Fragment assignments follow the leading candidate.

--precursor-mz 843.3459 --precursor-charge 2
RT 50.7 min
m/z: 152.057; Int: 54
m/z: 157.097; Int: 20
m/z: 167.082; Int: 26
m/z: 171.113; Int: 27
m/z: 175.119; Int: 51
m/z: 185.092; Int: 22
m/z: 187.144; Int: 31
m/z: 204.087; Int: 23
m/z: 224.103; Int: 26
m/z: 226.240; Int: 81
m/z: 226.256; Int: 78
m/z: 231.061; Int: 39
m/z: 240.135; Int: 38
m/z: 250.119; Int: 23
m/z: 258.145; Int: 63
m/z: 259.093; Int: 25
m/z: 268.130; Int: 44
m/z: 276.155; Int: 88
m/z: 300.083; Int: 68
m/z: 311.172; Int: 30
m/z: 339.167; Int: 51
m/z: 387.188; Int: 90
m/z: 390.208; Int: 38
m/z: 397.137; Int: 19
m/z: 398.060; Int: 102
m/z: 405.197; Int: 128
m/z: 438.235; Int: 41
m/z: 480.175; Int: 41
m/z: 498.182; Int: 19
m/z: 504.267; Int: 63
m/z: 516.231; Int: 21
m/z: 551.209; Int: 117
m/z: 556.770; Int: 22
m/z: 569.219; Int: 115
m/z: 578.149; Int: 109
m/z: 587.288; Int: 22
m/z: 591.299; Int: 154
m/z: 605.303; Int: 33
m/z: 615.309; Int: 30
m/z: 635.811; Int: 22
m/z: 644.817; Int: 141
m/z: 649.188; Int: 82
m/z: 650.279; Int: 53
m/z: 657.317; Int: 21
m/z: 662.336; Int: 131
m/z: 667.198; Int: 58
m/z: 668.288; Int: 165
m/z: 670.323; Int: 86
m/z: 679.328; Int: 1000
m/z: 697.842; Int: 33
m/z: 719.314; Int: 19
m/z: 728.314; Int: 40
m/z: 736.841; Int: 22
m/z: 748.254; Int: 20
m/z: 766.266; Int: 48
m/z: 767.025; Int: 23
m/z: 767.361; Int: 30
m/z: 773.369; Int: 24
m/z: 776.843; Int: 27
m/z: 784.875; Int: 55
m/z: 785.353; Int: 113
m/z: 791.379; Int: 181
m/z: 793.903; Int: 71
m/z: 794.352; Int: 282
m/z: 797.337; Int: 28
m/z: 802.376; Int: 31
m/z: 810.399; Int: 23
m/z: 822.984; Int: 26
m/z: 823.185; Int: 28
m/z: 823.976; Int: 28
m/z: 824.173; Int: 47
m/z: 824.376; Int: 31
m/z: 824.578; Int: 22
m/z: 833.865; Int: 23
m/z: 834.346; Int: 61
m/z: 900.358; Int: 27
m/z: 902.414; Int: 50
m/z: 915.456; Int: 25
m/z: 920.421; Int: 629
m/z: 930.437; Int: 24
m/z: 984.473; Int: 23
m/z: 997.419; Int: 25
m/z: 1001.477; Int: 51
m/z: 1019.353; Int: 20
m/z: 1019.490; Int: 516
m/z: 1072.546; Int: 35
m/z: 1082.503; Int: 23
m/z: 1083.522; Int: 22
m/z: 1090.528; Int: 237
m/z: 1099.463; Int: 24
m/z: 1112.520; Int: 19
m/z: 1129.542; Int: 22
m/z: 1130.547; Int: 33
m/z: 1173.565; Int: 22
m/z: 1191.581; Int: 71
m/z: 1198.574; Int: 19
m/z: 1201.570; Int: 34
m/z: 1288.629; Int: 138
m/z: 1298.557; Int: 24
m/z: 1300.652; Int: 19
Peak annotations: 276.155 is y2 +EK; 405.197 is y3 +E; 504.267 is y4 +V; 591.299 is y5 +S; 662.336 is y6 +A; 791.379 is y7 +E; 920.421 is y8 +E; 1019.490 is y9 +V; 1090.528 is y10 +A; 1191.581 is y11 +T; 1288.629 is y12 +P; 644.817 is y12 2+; 728.314 is y13 2+ +S(ph); 231.061 is b2 +DD; 398.060 is b3 +S(ph); 667.198 is b6 +PTA; 766.266 is b7 +V; 258.145 is y2-H2O; 387.188 is y3-H2O; 773.369 is y7-H2O; 902.414 is y8-H2O; 1001.477 is y9-H2O; 1173.565 is y11-H2O; 587.288 is y11-H2O 2+; 635.811 is y12-H2O 2+; 679.328 is y13-H3PO4 2+; 719.314 is y13-H2O 2+; 736.841 is y14-H3PO4 2+; 300.083 is b3-H3PO4; 397.137 is b4-H3PO4; 498.182 is b5-H3PO4; 578.149 is b5-H2O; 569.219 is b6-H3PO4; 649.188 is b6-H2O; 668.288 is b7-H3PO4; 748.254 is b7-H2O; 797.337 is b8-H3PO4; 997.419 is b10-H3PO4; 794.352 is precursor-H3PO4 2+; 834.346 is precursor-H2O 2+; 171.113 is internal AV; 259.093 is internal EE
Best match: DDS(ph)PTAVEEASVEEK
Confidence in the match: secure, 99%
Mods: phosphorylation on S3 | Formula: C65H105N16O34P | Calculated mass: 1684.6717 Da | Precursor mass error: +3.3 ppm | Share of listed intensity explained: 71% | Cleavages seen: 12 of 14 | Precursor neutral mass: 1684.677 Da

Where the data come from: Sample organism: Arabidopsis thaliana. Experimental condition: strain: Col-0; genotype: wild type; material: shoot; treatment: abscisic acid (ABA); dose: 50 µM; time: 90 min; extract: phosphopeptide enrichment (HAMMOC). The proteins underwent trypsin digestion. Spectra were recorded on Q Exactive using HCD fragmentation.